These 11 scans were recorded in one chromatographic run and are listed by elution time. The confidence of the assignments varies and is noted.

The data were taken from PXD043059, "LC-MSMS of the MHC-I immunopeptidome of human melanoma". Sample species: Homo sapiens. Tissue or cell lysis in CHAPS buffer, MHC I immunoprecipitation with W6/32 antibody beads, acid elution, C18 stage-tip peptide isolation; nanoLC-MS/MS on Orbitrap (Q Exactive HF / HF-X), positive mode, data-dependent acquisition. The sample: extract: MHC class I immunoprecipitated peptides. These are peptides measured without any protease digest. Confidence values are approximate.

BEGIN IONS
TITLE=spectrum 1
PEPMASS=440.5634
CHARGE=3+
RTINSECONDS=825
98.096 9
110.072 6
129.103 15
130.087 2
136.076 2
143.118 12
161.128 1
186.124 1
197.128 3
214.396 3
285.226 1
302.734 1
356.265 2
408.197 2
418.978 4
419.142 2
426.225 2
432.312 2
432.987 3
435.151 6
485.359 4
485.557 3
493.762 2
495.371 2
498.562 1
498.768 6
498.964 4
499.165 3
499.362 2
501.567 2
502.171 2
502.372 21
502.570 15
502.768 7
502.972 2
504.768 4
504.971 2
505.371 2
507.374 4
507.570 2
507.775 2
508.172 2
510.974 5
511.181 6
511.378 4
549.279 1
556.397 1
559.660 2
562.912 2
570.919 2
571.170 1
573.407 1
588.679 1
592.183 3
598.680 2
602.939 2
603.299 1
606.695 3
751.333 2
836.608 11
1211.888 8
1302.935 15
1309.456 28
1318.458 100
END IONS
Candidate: none found
Precursor neutral mass: 1318.668 Da

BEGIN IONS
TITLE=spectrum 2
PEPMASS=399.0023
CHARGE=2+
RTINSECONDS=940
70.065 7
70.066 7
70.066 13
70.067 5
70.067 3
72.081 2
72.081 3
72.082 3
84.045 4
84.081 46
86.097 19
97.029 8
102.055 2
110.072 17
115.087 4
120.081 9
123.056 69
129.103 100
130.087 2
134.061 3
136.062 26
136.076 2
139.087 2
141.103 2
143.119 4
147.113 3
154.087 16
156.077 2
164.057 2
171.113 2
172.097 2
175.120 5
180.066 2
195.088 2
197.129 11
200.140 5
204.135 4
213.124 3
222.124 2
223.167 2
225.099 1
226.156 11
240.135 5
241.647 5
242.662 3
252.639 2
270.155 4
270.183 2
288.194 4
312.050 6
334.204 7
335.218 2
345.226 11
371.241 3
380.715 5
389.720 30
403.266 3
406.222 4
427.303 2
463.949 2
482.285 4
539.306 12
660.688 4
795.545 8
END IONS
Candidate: unknown
Precursor neutral mass: 795.990 Da

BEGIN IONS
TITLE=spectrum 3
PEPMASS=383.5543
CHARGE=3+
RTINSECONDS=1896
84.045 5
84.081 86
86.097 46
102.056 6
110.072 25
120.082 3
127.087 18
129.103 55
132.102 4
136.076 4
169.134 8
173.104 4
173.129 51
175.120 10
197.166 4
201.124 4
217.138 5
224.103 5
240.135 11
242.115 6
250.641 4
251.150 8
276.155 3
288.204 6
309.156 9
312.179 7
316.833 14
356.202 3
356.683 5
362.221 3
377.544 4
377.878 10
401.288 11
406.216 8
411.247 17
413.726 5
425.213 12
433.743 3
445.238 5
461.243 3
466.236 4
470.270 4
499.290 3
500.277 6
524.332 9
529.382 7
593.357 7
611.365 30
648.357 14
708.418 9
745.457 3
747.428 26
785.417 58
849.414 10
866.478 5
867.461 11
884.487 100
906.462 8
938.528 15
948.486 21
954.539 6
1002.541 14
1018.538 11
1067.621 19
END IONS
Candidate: KQM[Oxidation]SEKIRL, fairly confident
Matched intensity: 24% | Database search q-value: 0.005 | Precursor neutral mass: 1147.641 Da
Peak labels: 84.045 = E-H2O immonium; 84.081 = K-NH3 immonium; 86.097 = L/I immonium; 102.056 = E immonium; 132.102 = y1; 240.135 = b2-NH3; 288.204 = y2; 362.221 = prec-CH4SO^3+; 377.878 = prec-NH3^3+; 401.288 = y3; 500.277 = b8-H2O^2+; 529.382 = y4; 745.457 = y6; 1002.541 = y8-H2O

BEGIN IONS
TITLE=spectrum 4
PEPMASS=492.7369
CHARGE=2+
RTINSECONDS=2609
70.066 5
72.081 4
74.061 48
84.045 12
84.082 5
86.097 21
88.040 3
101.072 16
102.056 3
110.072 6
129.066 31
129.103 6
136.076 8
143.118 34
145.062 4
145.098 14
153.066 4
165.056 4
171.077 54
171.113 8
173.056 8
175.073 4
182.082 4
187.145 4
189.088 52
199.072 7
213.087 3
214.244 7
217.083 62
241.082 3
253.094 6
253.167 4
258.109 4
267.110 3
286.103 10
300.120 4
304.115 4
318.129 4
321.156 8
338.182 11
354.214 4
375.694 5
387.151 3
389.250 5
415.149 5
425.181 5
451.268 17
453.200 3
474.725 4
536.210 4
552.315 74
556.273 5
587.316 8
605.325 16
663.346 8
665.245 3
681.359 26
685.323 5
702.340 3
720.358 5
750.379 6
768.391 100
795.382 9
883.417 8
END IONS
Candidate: TDSETLRY, confident
Matched intensity: 61% | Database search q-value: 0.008 | Precursor neutral mass: 983.459 Da
Peak labels: 74.061 = a1; 84.045 = E-H2O immonium; 86.097 = L/I immonium; 88.040 = D immonium; 102.056 = E immonium; 136.076 = Y immonium; 182.082 = y1; 189.088 = a2; 199.072 = b2-H2O; 217.083 = b2; 286.103 = b3-H2O; 300.120 = SET-H2O internal; 304.115 = b3; 318.129 = SET internal; 321.156 = y2-NH3; 338.182 = y2; 375.694 = y6-H2O^2+; 415.149 = b4-H2O; 451.268 = y3; 552.315 = y4; 663.346 = y5-H2O; 681.359 = y5; 750.379 = y6-H2O; 768.391 = y6; 883.417 = y7

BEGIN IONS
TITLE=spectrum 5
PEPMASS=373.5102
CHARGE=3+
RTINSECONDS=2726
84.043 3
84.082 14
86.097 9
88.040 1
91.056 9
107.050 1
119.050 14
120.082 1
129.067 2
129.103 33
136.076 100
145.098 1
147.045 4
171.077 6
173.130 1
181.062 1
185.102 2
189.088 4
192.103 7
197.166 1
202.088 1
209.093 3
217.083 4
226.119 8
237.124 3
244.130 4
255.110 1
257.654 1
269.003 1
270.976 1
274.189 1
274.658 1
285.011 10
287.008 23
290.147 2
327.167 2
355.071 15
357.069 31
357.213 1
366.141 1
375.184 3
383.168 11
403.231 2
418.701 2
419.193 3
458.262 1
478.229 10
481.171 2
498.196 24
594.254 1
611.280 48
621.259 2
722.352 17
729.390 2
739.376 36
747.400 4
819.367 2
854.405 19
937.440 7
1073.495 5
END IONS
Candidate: no peptide assigned
Precursor neutral mass: 1117.509 Da

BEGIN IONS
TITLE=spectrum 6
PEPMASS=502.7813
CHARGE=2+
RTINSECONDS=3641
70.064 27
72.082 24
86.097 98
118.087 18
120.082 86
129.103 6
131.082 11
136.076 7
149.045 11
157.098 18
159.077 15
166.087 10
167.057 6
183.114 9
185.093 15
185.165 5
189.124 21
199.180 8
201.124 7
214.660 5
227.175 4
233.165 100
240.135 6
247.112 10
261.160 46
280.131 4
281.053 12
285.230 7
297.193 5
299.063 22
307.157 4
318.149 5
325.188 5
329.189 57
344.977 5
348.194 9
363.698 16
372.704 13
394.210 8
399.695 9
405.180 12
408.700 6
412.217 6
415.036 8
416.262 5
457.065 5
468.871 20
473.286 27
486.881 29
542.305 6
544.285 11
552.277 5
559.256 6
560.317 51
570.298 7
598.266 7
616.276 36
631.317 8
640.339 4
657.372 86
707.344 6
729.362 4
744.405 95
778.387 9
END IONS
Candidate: FLSPSGGARL, fairly confident
Matched intensity: 64% | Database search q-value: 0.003 | Precursor neutral mass: 1003.548 Da
Peak labels: 70.064 = P immonium; 86.097 = L/I immonium; 120.082 = F immonium; 157.098 = SP-CO internal; 183.114 = LS-H2O internal; 185.093 = SP internal; 201.124 = LS internal; 233.165 = a2; 261.160 = b2; 329.189 = y7^2+; 348.194 = b3; 363.698 = y8-H2O^2+; 372.704 = y8^2+; 416.262 = y4; 473.286 = y5; 542.305 = y6-H2O; 560.317 = y6; 640.339 = y7-NH3; 657.372 = y7; 744.405 = y8

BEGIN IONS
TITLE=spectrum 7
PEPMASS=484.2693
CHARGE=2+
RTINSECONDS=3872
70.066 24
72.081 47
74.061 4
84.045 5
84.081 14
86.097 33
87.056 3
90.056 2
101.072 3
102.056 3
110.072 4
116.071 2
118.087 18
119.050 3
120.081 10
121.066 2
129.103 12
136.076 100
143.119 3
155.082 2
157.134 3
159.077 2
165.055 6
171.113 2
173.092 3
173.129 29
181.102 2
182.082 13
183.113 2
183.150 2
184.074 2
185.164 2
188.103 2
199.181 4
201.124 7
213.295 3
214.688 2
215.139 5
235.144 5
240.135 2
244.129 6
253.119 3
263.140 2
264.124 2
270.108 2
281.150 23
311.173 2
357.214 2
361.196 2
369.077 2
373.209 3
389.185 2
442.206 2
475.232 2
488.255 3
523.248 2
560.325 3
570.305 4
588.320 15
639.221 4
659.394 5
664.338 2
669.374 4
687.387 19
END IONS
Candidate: KAMGSIVYV, fairly confident
Matched intensity: 66% | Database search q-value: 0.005 | Precursor neutral mass: 966.524 Da
Peak labels: 72.081 = V immonium; 84.081 = K-NH3 immonium; 86.097 = L/I immonium; 118.087 = y1; 136.076 = Y immonium; 173.129 = SI-CO internal; 183.113 = b2-NH3; 201.124 = SI internal; 263.140 = y2-H2O; 281.150 = y2; 357.214 = GSIV internal; 389.185 = MGSI internal; 475.232 = b5; 560.325 = a6; 570.305 = b6-H2O; 588.320 = b6; 659.394 = a7; 669.374 = b7-H2O; 687.387 = b7

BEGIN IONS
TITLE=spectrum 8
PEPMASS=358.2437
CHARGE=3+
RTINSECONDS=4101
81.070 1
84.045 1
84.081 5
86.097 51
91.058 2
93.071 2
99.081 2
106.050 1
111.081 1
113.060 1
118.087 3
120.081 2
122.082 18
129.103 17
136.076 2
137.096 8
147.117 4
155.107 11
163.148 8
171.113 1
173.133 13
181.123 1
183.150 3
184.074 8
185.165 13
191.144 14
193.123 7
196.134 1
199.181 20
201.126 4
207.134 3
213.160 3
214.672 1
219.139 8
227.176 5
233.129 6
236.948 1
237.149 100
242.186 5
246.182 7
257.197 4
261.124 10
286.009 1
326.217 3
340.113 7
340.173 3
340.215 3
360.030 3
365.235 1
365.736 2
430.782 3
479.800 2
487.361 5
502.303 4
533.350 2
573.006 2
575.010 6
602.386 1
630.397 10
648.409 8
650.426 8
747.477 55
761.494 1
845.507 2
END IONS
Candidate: VLLPYIKKV, fairly confident
Matched intensity: 33% | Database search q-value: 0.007 | Precursor neutral mass: 1071.709 Da
Peak labels: 84.081 = K-NH3 immonium; 86.097 = L/I immonium; 118.087 = y1; 136.076 = Y immonium; 185.165 = a2; 213.160 = b2; 246.182 = y2; 430.782 = y7^2+; 487.361 = y4; 502.303 = PYIK internal; 630.397 = PYIKK internal; 650.426 = y5; 747.477 = y6

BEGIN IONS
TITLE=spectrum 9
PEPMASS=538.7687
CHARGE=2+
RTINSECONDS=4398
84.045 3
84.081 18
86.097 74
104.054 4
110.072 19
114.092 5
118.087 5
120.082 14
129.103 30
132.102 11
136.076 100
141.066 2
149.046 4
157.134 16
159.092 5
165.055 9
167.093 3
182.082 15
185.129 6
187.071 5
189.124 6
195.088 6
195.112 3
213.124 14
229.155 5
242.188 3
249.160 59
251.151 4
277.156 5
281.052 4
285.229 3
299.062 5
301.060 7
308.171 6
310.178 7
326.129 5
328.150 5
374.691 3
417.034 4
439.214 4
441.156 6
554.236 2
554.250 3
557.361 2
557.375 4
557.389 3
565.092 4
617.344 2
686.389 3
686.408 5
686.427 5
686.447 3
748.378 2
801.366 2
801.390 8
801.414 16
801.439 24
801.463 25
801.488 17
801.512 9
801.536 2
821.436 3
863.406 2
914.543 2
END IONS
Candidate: no confident match
Precursor neutral mass: 1075.523 Da

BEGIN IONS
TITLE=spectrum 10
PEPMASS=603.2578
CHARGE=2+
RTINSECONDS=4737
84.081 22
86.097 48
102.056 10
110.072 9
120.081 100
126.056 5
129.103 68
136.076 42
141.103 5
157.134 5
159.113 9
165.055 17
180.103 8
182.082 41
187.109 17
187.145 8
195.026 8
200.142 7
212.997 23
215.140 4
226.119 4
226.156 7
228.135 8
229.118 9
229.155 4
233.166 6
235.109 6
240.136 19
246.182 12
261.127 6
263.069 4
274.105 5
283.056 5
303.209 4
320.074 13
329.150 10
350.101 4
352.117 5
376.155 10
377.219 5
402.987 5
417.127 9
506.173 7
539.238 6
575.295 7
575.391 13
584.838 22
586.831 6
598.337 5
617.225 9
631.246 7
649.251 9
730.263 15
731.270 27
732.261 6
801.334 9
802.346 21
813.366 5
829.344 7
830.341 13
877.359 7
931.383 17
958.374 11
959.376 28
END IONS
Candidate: IM[Oxidation]DSGELDFY, fairly confident
Matched intensity: 35% | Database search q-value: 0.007 | Precursor neutral mass: 1204.501 Da
Peak labels: 86.097 = L/I immonium; 102.056 = E immonium; 120.081 = F immonium; 136.076 = Y immonium; 182.082 = y1; 261.127 = b2; 274.105 = SGE internal; 329.150 = y2; 350.101 = M[Oxidation]DS internal; 376.155 = b3; 631.246 = b6-H2O; 649.251 = b6; 813.366 = b8-CH4SO; 877.359 = b8

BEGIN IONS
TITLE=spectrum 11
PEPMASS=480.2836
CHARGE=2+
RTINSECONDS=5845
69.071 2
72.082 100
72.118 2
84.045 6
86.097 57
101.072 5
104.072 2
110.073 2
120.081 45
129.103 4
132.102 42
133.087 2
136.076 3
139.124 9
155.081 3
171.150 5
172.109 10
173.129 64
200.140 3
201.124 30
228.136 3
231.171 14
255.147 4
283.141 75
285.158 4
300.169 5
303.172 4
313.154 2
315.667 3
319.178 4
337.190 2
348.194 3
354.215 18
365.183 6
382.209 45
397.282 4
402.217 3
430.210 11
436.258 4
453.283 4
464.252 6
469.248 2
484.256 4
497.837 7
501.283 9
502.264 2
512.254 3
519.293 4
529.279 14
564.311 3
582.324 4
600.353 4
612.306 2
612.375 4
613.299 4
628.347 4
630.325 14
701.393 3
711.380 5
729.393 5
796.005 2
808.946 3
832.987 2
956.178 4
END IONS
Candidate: SLFPGQVVI, fairly confident
Matched intensity: 75% | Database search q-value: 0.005 | Precursor neutral mass: 958.553 Da
Peak labels: 72.082 = V immonium; 84.045 = Q-NH3 immonium; 86.097 = L/I immonium; 101.072 = Q immonium; 120.081 = F immonium; 132.102 = y1; 155.081 = PG internal; 173.129 = a2; 200.140 = QV-CO internal; 201.124 = b2; 228.136 = QV internal; 231.171 = y2; 283.141 = PGQ internal; 285.158 = GQV internal; 348.194 = b3; 382.209 = PGQV internal; 430.210 = FPGQ internal; 484.256 = b5-H2O; 502.264 = b5; 612.306 = b6-H2O; 612.375 = y6; 613.299 = b6-NH3; 630.325 = b6; 711.380 = b7-H2O; 729.393 = b7